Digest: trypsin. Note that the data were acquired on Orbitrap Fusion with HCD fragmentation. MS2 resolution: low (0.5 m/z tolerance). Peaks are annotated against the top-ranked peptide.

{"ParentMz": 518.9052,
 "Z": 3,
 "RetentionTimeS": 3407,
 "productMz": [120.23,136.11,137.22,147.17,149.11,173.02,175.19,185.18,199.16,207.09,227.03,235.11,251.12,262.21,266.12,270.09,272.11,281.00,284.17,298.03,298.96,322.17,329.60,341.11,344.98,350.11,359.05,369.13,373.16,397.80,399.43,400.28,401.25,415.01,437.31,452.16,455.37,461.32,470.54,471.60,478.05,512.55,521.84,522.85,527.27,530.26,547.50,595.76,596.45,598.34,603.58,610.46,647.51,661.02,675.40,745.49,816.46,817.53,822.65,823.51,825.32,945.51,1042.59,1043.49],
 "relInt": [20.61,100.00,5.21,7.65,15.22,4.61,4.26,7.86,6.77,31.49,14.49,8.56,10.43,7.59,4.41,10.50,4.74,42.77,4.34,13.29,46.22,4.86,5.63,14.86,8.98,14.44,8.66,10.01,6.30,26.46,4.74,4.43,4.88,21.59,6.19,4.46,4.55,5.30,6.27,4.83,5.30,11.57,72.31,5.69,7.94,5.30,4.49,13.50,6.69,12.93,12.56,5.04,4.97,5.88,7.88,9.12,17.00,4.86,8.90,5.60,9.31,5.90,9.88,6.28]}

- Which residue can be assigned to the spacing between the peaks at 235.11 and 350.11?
  The spacing of 115.00 matches aspartate (D), whose residue mass is 115.03.

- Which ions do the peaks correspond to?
  y1+ +K	147.17
y2+ +H	284.17
y4+ +GW	527.27
y5+ +A	598.34
y6+ +F	745.49
y6++	373.16
y7+ +A	816.46
y8+ +E	945.51
y9+ +P	1042.59
y9++	521.84
y10++ +Y	603.58
y11++ +D	661.02
b2+ +YA	235.11
b3+ +D	350.11
a2+	207.09
a3+	322.17
imm F	120.23
imm Y	136.11
y7+ isotope	817.53
y9+ isotope	1043.49

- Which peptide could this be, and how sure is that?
  YADYPEAFAGWHK
Estimated confidence: confident
Alternative assignments: -

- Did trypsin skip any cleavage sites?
  No.

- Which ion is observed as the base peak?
  The peak at m/z 136.11 is the ion imm Y, which here means the immonium ion of tyrosine.